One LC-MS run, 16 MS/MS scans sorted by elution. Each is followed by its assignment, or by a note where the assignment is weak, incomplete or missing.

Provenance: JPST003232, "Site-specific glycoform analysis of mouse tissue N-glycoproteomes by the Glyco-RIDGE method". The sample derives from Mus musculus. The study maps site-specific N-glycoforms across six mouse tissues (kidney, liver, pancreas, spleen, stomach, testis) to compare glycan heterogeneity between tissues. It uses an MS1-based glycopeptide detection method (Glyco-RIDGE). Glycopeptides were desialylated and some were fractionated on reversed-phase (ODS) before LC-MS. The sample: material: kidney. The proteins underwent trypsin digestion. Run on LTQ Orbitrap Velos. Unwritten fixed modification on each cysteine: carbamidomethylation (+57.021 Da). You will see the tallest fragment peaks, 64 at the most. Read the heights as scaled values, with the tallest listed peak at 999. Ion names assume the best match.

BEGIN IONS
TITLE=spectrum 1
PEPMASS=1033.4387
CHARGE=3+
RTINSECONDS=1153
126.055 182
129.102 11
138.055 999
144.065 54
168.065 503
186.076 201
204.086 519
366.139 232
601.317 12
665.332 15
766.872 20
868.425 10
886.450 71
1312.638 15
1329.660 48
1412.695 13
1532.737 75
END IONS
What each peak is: none
Peptide call: no reliable match

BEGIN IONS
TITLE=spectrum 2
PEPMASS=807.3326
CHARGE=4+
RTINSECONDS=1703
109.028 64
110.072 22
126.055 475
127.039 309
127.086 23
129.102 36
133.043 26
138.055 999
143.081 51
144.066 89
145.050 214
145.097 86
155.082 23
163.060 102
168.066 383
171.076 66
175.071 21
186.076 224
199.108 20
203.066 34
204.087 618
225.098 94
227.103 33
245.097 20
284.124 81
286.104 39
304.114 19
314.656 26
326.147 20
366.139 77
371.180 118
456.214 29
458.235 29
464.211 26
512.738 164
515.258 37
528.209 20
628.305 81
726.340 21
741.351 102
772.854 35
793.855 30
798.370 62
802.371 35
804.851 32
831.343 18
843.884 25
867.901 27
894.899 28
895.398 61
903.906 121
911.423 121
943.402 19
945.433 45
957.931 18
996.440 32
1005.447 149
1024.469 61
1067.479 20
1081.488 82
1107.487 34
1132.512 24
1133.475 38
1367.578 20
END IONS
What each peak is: none
Peptide call: none found

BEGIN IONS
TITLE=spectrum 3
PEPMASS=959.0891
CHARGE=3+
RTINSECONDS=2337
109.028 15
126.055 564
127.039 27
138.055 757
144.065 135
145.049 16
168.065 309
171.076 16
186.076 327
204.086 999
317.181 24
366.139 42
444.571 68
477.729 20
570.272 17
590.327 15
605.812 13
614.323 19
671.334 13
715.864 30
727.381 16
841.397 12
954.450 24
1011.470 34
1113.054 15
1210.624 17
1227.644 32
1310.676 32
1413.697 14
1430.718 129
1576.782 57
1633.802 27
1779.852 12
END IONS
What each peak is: 590.327: y5, 727.381: y6 +H, 138.055: oxonium HexNAc fragment, 144.065: oxonium HexNAc fragment, 168.065: oxonium HexNAc-2H2O, 186.076: oxonium HexNAc-H2O, 204.086: oxonium HexNAc, 366.139: oxonium HexHexNAc, 614.323: Y0^2+, 715.864: Y1^2+, 1227.644: Y0, 1430.718: Y1, 1576.782: Y1+Fuc, 1633.802: Y2, 1779.852: Y2+Fuc
Peptide call: VN[Glycan:HexNAc5Hex3Fuc1]SSLHSQISR 0.90

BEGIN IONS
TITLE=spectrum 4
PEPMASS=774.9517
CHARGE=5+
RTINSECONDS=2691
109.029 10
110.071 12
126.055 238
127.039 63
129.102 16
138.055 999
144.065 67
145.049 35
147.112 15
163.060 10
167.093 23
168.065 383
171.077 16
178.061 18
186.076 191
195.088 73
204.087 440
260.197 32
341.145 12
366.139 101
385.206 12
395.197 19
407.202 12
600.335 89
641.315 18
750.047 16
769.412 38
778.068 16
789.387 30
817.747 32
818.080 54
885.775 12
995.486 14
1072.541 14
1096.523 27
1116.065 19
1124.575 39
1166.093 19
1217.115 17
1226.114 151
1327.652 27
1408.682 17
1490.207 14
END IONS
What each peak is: 147.112: y1 +K, 260.197: y2 +L, 600.335: y6, 407.202: b3 +SRY, 641.315: b5 +PH, 769.412: b6 +K, 385.206: b6^2+, 129.102: y1-H2O, 1072.541: y19-NH3^2+, 138.055: oxonium HexNAc fragment, 144.065: oxonium HexNAc fragment, 168.065: oxonium HexNAc-2H2O, 186.076: oxonium HexNAc-H2O, 204.087: oxonium HexNAc, 366.139: oxonium HexHexNAc, 750.047: Y0^3+, 817.747: Y1^3+, 1124.575: Y0^2+, 1226.114: Y1^2+, 1327.652: Y2^2+, 1408.682: Y3^2+, 341.145: internal PGAD, 110.071: immonium H, 818.080: Y1^3+ M+1
Peptide call: SRYPHKPEIN[Glycan:HexNAc4Hex5]STTHPGADLK 0.90

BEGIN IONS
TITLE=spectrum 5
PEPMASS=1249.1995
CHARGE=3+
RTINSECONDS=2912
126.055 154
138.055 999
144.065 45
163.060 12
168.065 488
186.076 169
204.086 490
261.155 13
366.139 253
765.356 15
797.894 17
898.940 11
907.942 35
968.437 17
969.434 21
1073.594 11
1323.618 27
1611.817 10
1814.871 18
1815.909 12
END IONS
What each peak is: none
Peptide call: no peptide assigned

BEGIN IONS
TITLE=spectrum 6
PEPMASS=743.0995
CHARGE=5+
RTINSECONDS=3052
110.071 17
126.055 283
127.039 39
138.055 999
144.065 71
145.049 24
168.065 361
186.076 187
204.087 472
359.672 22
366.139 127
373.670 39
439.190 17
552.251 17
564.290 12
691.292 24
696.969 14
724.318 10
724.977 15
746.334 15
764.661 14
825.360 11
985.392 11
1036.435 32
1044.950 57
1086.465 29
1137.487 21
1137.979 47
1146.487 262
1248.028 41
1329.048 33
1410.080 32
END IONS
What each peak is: 564.290: y5, 724.318: y6 +C, 825.360: y7 +T, 985.392: y8 +C, 552.251: b4, 746.334: b6 +GH, 373.670: b6^2+, 439.190: b7^2+ +M, 138.055: oxonium HexNAc fragment, 144.065: oxonium HexNAc fragment, 168.065: oxonium HexNAc-2H2O, 186.076: oxonium HexNAc-H2O, 204.087: oxonium HexNAc, 366.139: oxonium HexHexNAc, 696.969: Y0^3+, 764.661: Y1^3+, 1044.950: Y0^2+, 1146.487: Y1^2+, 1248.028: Y2^2+, 1329.048: Y3^2+, 1410.080: Y4^2+, 110.071: immonium H
Peptide call: RHEEGHMLN[Glycan:HexNAc4Hex5]CTCFGQGR 0.90

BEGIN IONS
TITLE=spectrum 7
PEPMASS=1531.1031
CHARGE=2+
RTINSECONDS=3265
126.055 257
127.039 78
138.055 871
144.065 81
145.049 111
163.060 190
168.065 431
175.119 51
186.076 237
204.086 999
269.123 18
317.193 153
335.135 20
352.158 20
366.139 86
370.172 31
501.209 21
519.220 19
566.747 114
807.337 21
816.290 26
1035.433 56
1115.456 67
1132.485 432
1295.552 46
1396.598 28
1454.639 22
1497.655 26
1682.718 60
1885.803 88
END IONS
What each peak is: 175.119: y1 +R, 317.193: y3 +AA, 807.337: y7, 1035.433: y9 +PM, 1132.485: y10 +P, 566.747: y10^2+, 1295.552: y11 +Y, 1396.598: y12 +T, 1497.655: y13 +T, 1115.456: y10-NH3, 269.123: b3-H2O, 370.172: b4-H2O, 138.055: oxonium HexNAc fragment, 144.065: oxonium HexNAc fragment, 168.065: oxonium HexNAc-2H2O, 186.076: oxonium HexNAc-H2O, 204.086: oxonium HexNAc, 366.139: oxonium HexHexNAc, 1682.718: Y0, 1885.803: Y1
Peptide call: N[Glycan:HexNAc2Hex6]ATTYPPMCSQDAAR 0.90

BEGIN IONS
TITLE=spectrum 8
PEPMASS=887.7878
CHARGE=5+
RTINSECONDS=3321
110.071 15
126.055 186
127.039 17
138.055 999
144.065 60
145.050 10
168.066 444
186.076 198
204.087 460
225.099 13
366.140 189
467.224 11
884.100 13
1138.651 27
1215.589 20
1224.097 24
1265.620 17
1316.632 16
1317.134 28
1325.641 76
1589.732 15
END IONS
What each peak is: none
Peptide call: unidentified

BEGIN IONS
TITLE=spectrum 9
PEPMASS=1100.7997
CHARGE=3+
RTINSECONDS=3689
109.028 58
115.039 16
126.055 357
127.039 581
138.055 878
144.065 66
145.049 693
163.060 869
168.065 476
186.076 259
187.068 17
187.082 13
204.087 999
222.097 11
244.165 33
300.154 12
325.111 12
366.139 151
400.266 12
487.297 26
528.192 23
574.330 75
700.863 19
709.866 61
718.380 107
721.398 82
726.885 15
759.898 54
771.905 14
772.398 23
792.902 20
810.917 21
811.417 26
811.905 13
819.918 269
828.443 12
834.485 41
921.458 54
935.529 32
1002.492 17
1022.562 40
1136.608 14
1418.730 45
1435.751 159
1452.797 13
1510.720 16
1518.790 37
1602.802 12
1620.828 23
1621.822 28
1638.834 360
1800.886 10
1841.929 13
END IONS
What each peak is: 244.165: y2 +PK, 400.266: y3 +R, 487.297: y4 +S, 574.330: y5 +S, 721.398: y6 +F, 834.485: y7 +L, 935.529: y8 +T, 1022.562: y9 +S, 1136.608: y10 +N, 187.068: b2 +GE, 300.154: b3 +L, 138.055: oxonium HexNAc fragment, 144.065: oxonium HexNAc fragment, 168.065: oxonium HexNAc-2H2O, 186.076: oxonium HexNAc-H2O, 204.087: oxonium HexNAc, 366.139: oxonium HexHexNAc, 528.192: oxonium Hex2HexNAc, 718.380: Y0^2+, 819.918: Y1^2+, 921.458: Y2^2+, 1002.492: Y3^2+, 1435.751: Y0, 1638.834: Y1
Peptide call: GELN[Glycan:HexNAc2Hex9]STLFSSRPK 0.90

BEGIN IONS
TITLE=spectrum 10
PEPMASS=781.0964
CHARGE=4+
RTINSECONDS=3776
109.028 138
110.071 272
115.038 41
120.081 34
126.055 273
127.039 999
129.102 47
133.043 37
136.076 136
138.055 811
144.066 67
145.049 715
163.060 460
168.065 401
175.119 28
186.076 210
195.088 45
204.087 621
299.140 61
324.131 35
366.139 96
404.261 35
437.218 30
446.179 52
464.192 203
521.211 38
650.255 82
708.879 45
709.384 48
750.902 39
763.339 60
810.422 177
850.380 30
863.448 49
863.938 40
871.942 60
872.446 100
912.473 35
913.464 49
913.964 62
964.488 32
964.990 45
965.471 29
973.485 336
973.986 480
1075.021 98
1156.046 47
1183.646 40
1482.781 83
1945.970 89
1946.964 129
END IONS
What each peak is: 404.261: y3 +TRK, 708.879: y12^2+, 464.192: b3 +YYH, 521.211: b4 +G, 650.255: b5 +E, 763.339: b6 +L, 129.102: y1-H2O, 446.179: b3-H2O, 299.140: a2, 138.055: oxonium HexNAc fragment, 144.066: oxonium HexNAc fragment, 168.065: oxonium HexNAc-2H2O, 186.076: oxonium HexNAc-H2O, 204.087: oxonium HexNAc, 366.139: oxonium HexHexNAc, 871.942: Y0^2+, 973.485: Y1^2+, 1075.021: Y2^2+, 1156.046: Y3^2+, 1945.970: Y1, 195.088: internal HG, 324.131: internal HGE, 110.071: immonium H, 136.076: immonium Y, 709.384: y12^2+ M+1, 872.446: Y0^2+ M+1, 973.986: Y1^2+ M+1, 1946.964: Y1 M+1
Peptide call: YYHGELSYLN[Glycan:HexNAc2Hex6]VTRK 0.90

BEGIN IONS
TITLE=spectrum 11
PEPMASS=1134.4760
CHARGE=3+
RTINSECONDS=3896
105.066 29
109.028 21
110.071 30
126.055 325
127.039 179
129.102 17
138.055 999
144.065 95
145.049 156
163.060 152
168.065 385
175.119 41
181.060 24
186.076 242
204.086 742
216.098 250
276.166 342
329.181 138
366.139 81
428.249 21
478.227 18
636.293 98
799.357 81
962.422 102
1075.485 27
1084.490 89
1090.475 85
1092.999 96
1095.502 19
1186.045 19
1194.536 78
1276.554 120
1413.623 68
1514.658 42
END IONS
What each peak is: 175.119: y1 +R, 276.166: y2 +T, 478.227: y4 +SD, 636.293: y6 +GT, 799.357: y7 +Y, 962.422: y8 +Y, 1090.475: y9 +Q, 1276.554: y10 +W, 1413.623: y11 +H, 1514.658: y12 +T, 216.098: b2 +SQ, 329.181: b3 +L, 428.249: b4 +V, 138.055: oxonium HexNAc fragment, 144.065: oxonium HexNAc fragment, 168.065: oxonium HexNAc-2H2O, 186.076: oxonium HexNAc-H2O, 204.086: oxonium HexNAc, 366.139: oxonium HexHexNAc, 1092.999: Y0^2+, 1194.536: Y1^2+, 110.071: immonium H
Peptide call: SQLVN[Glycan:HexNAc2Hex5]ETHWQYYGTSDTR 0.90

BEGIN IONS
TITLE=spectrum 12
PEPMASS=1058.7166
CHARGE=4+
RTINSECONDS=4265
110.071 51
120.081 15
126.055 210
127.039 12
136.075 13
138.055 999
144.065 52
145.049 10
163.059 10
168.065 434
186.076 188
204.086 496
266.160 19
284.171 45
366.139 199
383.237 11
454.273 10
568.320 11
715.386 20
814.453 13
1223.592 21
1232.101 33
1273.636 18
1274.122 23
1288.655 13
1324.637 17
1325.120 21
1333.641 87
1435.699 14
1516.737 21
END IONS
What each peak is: 284.171: y2 +HK, 383.237: y3 +V, 454.273: y4 +A, 568.320: y5 +N, 715.386: y6 +F, 814.453: y7 +V, 266.160: y2-H2O, 138.055: oxonium HexNAc fragment, 144.065: oxonium HexNAc fragment, 168.065: oxonium HexNAc-2H2O, 186.076: oxonium HexNAc-H2O, 204.086: oxonium HexNAc, 366.139: oxonium HexHexNAc, 1232.101: Y0^2+, 1333.641: Y1^2+, 110.071: immonium H, 120.081: immonium F
Peptide call: FQNSSFHVNSETGTLVFNAVHK plus an N-glycan near 1769 Da; its composition is open 0.90

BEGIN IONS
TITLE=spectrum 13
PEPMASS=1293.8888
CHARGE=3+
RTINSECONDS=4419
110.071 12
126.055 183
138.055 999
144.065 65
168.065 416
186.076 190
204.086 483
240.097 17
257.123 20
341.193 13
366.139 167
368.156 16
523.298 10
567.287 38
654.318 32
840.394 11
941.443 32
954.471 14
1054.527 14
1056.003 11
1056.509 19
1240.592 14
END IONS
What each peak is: 341.193: y3 +GHK, 567.287: y5 +PE, 654.318: y6 +S, 840.394: y7 +W, 941.443: y8 +T, 1054.527: y9 +I, 1240.592: y10 +W, 138.055: oxonium HexNAc fragment, 144.065: oxonium HexNAc fragment, 168.065: oxonium HexNAc-2H2O, 186.076: oxonium HexNAc-H2O, 204.086: oxonium HexNAc, 366.139: oxonium HexHexNAc, 954.471: Y0^2+, 1056.003: Y1^2+, 110.071: immonium H, 1056.509: Y1^2+ M+1
Peptide call: IPNNTQWITWSPEGHK carrying about 1972 Da of N-glycan of unsettled composition 0.90

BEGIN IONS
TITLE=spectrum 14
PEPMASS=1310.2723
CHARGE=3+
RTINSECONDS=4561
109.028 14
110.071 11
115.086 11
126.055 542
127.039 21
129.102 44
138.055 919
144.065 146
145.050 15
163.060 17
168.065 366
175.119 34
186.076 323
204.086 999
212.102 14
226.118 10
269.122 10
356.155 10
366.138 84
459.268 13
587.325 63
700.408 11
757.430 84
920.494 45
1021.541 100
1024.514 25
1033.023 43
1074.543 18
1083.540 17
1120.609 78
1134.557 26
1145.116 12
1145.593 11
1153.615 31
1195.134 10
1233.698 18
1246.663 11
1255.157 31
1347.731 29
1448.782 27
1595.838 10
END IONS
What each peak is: 175.119: y1 +R, 459.268: y4 +NGI, 587.325: y6 +GA, 700.408: y7 +I, 757.430: y8 +G, 920.494: y9 +Y, 1021.541: y10 +T, 1120.609: y11 +V, 1233.698: y12 +I, 1347.731: y13 +N, 1448.782: y14 +T, 1595.838: y15 +F, 1033.023: y20^2+, 1024.514: y20-NH3^2+, 138.055: oxonium HexNAc fragment, 144.065: oxonium HexNAc fragment, 168.065: oxonium HexNAc-2H2O, 186.076: oxonium HexNAc-H2O, 204.086: oxonium HexNAc, 366.138: oxonium HexHexNAc, 1153.615: Y0^2+, 1255.157: Y1^2+, 212.102: internal PN, 269.122: internal PNG, 356.155: internal PNGS
Peptide call: IKPNGSNFTNIVTYGIGANGIR, carrying an N-glycan of composition HexNAc4Hex5 (+1622.582 Da) at an undetermined site 0.90

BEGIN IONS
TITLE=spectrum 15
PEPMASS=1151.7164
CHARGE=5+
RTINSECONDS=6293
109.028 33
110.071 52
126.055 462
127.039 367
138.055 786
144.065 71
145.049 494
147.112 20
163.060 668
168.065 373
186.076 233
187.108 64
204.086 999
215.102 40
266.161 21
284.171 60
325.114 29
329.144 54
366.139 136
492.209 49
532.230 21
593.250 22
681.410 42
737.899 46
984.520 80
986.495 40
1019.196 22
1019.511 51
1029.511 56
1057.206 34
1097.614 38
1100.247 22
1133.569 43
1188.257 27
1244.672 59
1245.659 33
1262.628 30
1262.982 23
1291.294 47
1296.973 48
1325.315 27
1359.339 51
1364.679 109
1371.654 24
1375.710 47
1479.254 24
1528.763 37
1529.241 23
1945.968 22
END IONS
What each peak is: 147.112: y1 +K, 284.171: y2 +H, 681.410: y6, 984.520: y9 +STD, 1097.614: y10 +I, 1244.672: y11 +F, 1375.710: y12 +M, 737.899: y13^2+ +V, 1029.511: y18^2+, 1019.196: y27^3+, 215.102: b2 +DV, 329.144: b3 +N, 492.209: b4 +Y, 593.250: b5 +T, 266.161: y2-H2O, 986.495: b18-H2O^2+, 187.108: a2, 138.055: oxonium HexNAc fragment, 144.065: oxonium HexNAc fragment, 168.065: oxonium HexNAc-2H2O, 186.076: oxonium HexNAc-H2O, 204.086: oxonium HexNAc, 366.139: oxonium HexHexNAc, 1296.973: Y0^3+, 1364.679: Y1^3+, 110.071: immonium H
Peptide call: DVN[Glycan:HexNAc2Hex9]YTQIVVDRTQALDGTFYDVMFISTDRGALHK with an M+1 precursor 0.90

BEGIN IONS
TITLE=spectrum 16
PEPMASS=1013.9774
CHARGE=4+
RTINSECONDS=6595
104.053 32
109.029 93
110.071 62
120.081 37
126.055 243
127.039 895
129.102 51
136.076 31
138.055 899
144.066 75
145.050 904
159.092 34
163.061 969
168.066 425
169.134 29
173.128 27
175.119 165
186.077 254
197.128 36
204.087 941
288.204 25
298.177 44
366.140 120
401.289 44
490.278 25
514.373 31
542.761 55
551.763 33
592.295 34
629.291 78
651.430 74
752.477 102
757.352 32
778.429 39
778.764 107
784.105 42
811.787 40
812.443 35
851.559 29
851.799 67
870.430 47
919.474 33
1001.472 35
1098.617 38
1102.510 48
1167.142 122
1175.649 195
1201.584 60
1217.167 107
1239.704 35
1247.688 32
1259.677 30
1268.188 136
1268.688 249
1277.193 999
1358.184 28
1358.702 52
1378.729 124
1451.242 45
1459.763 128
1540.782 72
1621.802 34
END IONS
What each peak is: 175.119: y1 +R, 288.204: y2 +I, 401.289: y3 +L, 514.373: y4 +L, 651.430: y5 +H, 752.477: y6 +T, 851.559: y7 +V, 629.291: b5, 757.352: b6 +Q, 870.430: b7 +L, 1001.472: b8 +M, 1102.510: b9 +T, 551.763: b9^2+, 1201.584: b10 +V, 542.761: b9-H2O^2+, 592.295: b10-H2O^2+, 138.055: oxonium HexNAc fragment, 144.066: oxonium HexNAc fragment, 168.066: oxonium HexNAc-2H2O, 186.077: oxonium HexNAc-H2O, 204.087: oxonium HexNAc, 366.140: oxonium HexHexNAc, 784.105: Y0^3+, 851.799: Y1^3+, 919.474: Y2^3+, 1175.649: Y0^2+, 1277.193: Y1^2+, 1378.729: Y2^2+, 1459.763: Y3^2+, 1540.782: Y4^2+, 1621.802: Y5^2+, 104.053: immonium M, 110.071: immonium H
Peptide call: EIDRDQLMTVLAN[Glycan:HexNAc2Hex8]VTHLLIR 0.90